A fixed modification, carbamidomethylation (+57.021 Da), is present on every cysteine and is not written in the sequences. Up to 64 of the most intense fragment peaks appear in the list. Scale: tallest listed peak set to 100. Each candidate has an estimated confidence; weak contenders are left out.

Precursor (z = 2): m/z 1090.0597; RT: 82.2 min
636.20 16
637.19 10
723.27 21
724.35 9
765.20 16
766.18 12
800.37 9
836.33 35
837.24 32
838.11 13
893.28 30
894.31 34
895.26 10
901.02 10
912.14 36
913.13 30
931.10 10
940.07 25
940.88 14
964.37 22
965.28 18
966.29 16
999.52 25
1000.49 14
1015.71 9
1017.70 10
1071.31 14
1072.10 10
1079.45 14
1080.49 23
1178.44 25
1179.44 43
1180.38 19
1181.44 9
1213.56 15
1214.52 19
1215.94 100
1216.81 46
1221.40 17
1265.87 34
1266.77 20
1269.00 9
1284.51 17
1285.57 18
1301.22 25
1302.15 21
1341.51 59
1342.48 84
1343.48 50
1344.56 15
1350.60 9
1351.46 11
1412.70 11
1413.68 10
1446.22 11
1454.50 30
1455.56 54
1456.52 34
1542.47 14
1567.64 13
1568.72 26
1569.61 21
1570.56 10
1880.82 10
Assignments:
y5: 637.19
y8: 894.31
y9: 965.28
y11: 1179.44
y12: 1342.48
y13: 1455.56
y14: 1568.72
b7: 723.27
b8: 836.33
b9: 999.52
b11: 1213.56
b12: 1284.51
b13: 1341.51
b14: 1412.70
b7 M+1: 724.35
y8 M+1: 895.26
b9 M+1: 1000.49
y11 M+1: 1180.38
y12 M+1: 1343.48
b14 M+1: 1413.68
y13 M+1: 1456.52
y14 M+1: 1569.61
Top hit: IGQPTLLLYVDAGAETMTQ[Deamidated]R isolated at M+1 (prob. 55%); IGQ[Deamidated]PTLLLYVDAGAETMTQR isolated at M+1 (prob. 35%)

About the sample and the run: Enzyme: trypsin. Fragmentation by CID. Low-resolution MS/MS; allow 0.5 m/z on fragment masses.